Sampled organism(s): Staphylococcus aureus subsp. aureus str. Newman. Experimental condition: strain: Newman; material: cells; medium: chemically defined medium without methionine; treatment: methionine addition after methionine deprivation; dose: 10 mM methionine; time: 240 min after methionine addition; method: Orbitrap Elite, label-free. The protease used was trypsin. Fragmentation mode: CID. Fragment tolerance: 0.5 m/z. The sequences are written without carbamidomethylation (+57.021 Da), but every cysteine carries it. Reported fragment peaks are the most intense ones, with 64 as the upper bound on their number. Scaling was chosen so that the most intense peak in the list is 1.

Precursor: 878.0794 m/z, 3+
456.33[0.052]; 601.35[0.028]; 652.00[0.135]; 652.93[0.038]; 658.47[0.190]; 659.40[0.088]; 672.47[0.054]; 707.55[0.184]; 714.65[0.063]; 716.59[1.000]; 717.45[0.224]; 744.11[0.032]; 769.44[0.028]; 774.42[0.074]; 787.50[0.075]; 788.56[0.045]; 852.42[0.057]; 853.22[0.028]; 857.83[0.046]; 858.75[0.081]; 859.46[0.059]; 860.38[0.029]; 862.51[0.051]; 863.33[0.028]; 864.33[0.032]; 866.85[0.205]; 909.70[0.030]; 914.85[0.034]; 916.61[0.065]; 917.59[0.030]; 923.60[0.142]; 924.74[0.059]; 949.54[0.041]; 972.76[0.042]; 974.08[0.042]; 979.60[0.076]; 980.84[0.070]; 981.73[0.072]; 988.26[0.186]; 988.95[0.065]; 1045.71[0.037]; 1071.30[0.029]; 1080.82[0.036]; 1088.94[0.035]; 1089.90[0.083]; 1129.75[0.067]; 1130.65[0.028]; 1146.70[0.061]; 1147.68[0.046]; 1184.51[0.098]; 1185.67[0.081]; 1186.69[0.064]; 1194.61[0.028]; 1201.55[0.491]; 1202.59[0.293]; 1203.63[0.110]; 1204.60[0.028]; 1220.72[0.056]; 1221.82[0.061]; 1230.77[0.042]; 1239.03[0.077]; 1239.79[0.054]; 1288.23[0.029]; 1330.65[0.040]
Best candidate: RAVESEYNHDERTEEEPSVLSR
Assignment confidence: confident, 99%
Explained intensity: 59%; Protein match: Uncharacterized protein (NWMN_0969, A0A0H3KFQ4); Residues: 217-238; Species: Staphylococcus aureus; Measured neutral mass: 2631.216 Da
Fragment annotation:
mz,ion
658.47,y6
787.50,y7
916.61,y8
1146.70,y10
652.00,y11++
716.59,y12++
672.47,b6
949.54,b8
1201.55,b10
1330.65,b11
744.11,b12++
858.75,b14++
923.60,b15++
988.26,b16++
707.55,y12-H2O++
1184.51,b10-NH3
659.40,y6 M+1
788.56,y7 M+1
917.59,y8 M+1
1147.68,y10 M+1
1185.67,b10-NH3 M+1
1202.59,b10 M+1